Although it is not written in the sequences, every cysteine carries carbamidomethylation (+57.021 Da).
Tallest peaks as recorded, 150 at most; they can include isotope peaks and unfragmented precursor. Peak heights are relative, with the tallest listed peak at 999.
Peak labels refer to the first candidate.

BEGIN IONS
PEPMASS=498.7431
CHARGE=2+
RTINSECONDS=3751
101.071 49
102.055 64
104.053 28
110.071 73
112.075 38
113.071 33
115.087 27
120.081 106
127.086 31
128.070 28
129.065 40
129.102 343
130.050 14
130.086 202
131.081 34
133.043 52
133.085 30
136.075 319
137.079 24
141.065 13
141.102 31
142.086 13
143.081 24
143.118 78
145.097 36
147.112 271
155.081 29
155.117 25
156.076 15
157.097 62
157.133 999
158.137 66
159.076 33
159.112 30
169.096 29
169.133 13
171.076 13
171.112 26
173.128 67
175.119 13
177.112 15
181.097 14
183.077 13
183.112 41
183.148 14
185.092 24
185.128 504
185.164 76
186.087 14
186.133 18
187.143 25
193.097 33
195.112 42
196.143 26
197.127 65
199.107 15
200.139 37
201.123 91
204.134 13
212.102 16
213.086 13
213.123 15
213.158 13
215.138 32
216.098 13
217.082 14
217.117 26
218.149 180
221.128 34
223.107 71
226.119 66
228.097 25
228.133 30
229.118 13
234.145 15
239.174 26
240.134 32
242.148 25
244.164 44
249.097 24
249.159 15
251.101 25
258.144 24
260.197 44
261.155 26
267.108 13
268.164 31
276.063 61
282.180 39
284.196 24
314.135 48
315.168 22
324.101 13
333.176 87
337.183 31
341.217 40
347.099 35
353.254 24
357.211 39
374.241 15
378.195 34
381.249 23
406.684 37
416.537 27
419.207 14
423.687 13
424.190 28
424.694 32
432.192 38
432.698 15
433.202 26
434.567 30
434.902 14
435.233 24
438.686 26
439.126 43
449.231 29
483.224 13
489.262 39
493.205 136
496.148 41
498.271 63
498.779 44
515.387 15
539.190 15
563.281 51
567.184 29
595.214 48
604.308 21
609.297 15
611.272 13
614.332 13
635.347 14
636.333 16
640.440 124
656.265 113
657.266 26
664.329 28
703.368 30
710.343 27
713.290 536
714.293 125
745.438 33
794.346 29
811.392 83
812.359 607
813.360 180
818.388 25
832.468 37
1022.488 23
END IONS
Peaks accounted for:
- a2, 157.133
- y7, 812.359
- y6, 713.290
- b2, 185.128
- y1-H2O, 129.102
- immonium Y, 136.075
- y1, 147.112
- y1-NH3, 130.086
- y7 isotope, 813.360
- y2, 218.149
- y4, 493.205
- y6 isotope, 714.293
- y5, 656.265
- y2-NH3, 201.123
- y3, 333.176
- internal IV-CO, 185.164
- a2 isotope, 158.137
- internal VG, 157.097
- internal CD, 276.063
- immonium C(cam), 133.043
- internal YCD, 439.126
- internal GYCD, 496.148
- b4, 341.217
- y2-H2O, 200.139
- y7 2+, 406.684
- internal CDA, 347.099
- y7-H2O, 794.346
- y5 isotope, 657.266
- b3, 284.196
- immonium Y isotope, 137.079
- y3-H2O, 315.168
- b2 isotope, 186.133
- internal IV, 213.158
- internal YC, 324.101
Best candidate: AIVGYCDAK [confident, 99%]
PTMs: only the fixed ones
Molecular formula: C43H69N11O14S
Precursor error: -3.0 ppm
Matched intensity: 61%
Cleavages seen: 7 of 8
Protein's organism: Homo sapiens
Observed mass: 995.472 Da

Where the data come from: Biological source: Homo sapiens. Recorded for this sample: material: colorectal tissue, microdissected cells (FFPE); clinical group: normal mucosa. Fragmentation was done with HCD.